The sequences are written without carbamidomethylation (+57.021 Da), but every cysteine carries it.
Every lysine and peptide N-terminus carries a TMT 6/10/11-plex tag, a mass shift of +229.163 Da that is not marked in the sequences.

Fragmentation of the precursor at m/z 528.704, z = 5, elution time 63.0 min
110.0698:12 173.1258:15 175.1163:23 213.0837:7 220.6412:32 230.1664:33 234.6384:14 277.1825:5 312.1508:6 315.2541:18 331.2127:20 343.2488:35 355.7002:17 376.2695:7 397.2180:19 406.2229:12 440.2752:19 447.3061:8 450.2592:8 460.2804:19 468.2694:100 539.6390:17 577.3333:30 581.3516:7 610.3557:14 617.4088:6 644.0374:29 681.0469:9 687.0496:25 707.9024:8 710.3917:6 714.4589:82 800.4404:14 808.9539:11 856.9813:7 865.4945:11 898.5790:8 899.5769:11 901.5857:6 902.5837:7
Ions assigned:
- y_1, 175.1163
- y_4, 460.2804
- y_12 2+, 808.9539
- y_12 3+, 539.6390
- y_13 2+, 865.4945
- y_13 3+, 577.3333
- y_14 3+, 610.3557
- y_15 3+, 644.0374
- y_16 3+, 687.0496
- b_1, 331.2127
- b_2, 468.2694
- b_2 2+, 234.6384
- b_3, 581.3516
- b_4, 710.3917
- b_4 2+, 355.7002
- b_5 2+, 406.2229
- y_10-NH3 2+, 707.9024
- y_12-NH3 2+, 800.4404
- y_13-NH3 2+, 856.9813
- b_2-H2O, 450.2592
- b_5-H2O 2+, 397.2180
- a_2, 440.2752
- imm H, 110.0698
- cleaved tag, 230.1664
Assignment: THIETVINALKTERDVSVR
Chance of being right: 0.99
Chemical formula: C109[13C]8H201N31[15N]2O35 | Explained intensity: 64% | Backbone bonds with an ion: 9 of 18 | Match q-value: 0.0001 | Protein match: AP-2 complex subunit alpha-2 (Ap2a2, P17427) | Organism: Mus musculus | Order taken from the database: N8-D15, V16-V18

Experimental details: Organism: Mus musculus. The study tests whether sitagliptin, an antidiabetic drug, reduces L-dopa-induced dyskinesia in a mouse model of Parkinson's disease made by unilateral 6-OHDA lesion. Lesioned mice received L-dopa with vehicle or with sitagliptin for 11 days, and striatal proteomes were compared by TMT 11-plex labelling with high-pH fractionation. Sample conditions: run type: fraction series; material: striatum; mixed conditions: vehicle + L-dopa and sitagliptin + L-dopa; fraction: fraction 01. Enzyme: trypsin. Fragmentation was carried out by HCD, with Orbitrap Exploris 240 as the instrument.